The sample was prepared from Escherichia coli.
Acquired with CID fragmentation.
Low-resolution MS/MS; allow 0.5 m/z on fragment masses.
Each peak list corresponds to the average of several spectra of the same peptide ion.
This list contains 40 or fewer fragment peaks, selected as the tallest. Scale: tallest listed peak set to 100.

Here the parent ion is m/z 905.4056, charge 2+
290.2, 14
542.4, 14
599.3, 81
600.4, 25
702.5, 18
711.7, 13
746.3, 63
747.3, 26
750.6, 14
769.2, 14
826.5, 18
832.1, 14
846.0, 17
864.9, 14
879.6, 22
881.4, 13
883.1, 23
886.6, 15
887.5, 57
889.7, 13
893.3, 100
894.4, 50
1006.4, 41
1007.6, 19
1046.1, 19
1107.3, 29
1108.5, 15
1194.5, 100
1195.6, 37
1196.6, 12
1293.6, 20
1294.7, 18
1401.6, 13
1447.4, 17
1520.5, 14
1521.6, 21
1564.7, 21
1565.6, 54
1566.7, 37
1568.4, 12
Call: SANDEVSTLFFGHDDR [secure]
Modified residues: none
Elemental formula: C77H112N22O29
Monoisotopic mass: 1808.7966 Da
Matched intensity: 57%
Bonds covered: 10 of 15
Identified fragments: y2 = 290.2, y5 = 599.3, y5 M+1 = 600.4, y12 2+ = 711.7, y6 = 746.3, y6 M+1 = 747.3, y13 2+ = 769.2, y14 2+ = 826.5, y7 = 893.3, y7 M+1 = 894.4, y8 = 1006.4, y8 M+1 = 1007.6, y10 = 1194.5, y10 M+1 = 1195.6, y11 = 1293.6, y11 M+1 = 1294.7, b14 = 1520.5